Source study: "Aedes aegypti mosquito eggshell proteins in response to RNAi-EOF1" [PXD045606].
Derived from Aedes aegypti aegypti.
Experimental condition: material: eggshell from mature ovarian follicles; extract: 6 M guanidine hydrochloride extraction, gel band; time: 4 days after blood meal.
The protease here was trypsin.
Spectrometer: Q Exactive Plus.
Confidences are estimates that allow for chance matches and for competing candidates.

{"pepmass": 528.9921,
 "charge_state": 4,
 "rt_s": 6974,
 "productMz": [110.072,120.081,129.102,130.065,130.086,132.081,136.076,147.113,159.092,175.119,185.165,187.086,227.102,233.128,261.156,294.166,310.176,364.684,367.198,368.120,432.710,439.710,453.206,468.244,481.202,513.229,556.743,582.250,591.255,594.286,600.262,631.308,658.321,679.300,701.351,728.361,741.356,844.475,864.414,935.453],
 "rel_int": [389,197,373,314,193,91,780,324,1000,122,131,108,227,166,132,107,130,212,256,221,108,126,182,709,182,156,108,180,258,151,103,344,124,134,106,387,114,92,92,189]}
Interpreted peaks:
ion	m/z
y1 +K	147.113
y2 +Y	310.176
y3 +G	367.198
y4 +T	468.244
y5 +Y	631.308
y6 +P	728.361
y6(2+)	364.684
b3 +DDH	368.120
b4 +L	481.202
b5 +L	594.286
b6 +F	741.356
b7(2+) +H	439.710
b8(2+) +M(ox)	513.229
b9(2+) +S	556.743
b10(2+) +S	600.262
y1-H2O	129.102
y1-NH3	130.086
y14-H2O(2+)	864.414
b10-H2O(2+)	591.255
a4	453.206
imm(H)	110.072
imm(F)	120.081
imm(Y)	136.076
imm(W)	159.092
Potential peptides: {"DDHLLFHM(ox)SSWPYTGYK": 0.99}
Elemental formula: C98H133N23O28S
Calculated monoisotopic mass: 2111.9411 Da
Error: -0.9 ppm
Share of listed intensity explained: 75%
Bonds covered: 14 of 16
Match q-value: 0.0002
Precursor neutral mass: 2111.939 Da
Order taken from the database: D1-H3